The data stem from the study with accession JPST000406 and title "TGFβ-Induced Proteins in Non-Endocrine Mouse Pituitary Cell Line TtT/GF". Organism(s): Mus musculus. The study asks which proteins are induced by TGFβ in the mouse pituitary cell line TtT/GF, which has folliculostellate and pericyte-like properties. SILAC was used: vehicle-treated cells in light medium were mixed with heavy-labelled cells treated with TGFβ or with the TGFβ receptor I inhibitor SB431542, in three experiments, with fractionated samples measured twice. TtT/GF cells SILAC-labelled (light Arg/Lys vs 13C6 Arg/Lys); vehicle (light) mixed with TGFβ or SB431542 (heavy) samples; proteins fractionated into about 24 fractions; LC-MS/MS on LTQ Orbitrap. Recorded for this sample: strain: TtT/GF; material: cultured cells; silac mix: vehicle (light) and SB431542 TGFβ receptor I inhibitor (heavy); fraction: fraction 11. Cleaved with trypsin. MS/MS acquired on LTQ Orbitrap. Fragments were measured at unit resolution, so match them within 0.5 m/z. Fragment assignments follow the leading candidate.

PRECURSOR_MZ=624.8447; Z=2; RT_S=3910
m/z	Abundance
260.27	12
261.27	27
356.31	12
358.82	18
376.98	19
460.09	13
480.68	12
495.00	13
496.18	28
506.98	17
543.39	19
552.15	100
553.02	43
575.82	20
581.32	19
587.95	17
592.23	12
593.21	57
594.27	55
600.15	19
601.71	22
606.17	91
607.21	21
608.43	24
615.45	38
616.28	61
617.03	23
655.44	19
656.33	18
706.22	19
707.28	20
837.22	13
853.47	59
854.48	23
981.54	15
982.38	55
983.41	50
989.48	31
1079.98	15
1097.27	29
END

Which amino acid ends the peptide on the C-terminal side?
The residue is lysine (K).

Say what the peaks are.
543.39 y4
593.21 b5
706.22 b6
853.47 b7
982.38 b8
460.09 b4-18
615.45 p-18^2
854.48 b7 iso1

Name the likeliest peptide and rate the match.
1) R(+6.02)APFDLFENK(+6.02)	confident, 99%

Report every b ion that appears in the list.
b5, b6, b7 and b8.